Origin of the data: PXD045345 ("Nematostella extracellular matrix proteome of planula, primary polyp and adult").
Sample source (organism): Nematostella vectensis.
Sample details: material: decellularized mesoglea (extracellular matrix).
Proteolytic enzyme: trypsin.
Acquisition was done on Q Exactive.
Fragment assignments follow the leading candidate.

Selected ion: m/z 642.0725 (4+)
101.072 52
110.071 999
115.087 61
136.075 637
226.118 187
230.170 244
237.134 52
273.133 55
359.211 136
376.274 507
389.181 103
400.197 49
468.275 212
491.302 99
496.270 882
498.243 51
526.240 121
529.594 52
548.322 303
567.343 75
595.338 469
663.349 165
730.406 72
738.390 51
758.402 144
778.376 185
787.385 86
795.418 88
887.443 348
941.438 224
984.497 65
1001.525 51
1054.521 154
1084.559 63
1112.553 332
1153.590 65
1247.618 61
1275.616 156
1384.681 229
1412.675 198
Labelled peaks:
376.274 y1
491.302 y2
548.322 y3
663.349 y4
778.376 y5
941.438 y6
1054.521 y7
1153.590 y8
359.211 b1
496.270 b2
595.338 b3
758.402 b4
887.443 b5
984.497 b6
1112.553 b7
1275.616 b8
1412.675 b9
468.275 a2
567.343 a3
730.406 a4
1084.559 a7
1247.618 a8
1384.681 a9
226.118 internal PQ
237.134 internal HV
389.181 internal PQY
400.197 internal HVY
526.240 internal PQYH
738.390 internal PQYHVI
101.072 imm. Q
110.071 imm. H
136.075 imm. Y
230.170 tag ion
Interpretation: [TMT6plex]-EHVYEPQYHVIYDDGDK[TMT6plex]
Confidence: confident, 99%
Modifications: a TMT 6/10/11-plex tag on the N-terminus and a TMT 6/10/11-plex tag on K17 | Molecular formula: C111[13C]8H171N25[15N]2O36 | Theoretical neutral mass: 2564.2589 Da | Explained intensity: 94% | Backbone bonds with an ion: 16 of 16 | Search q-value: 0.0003 | Stretches of unproven order: none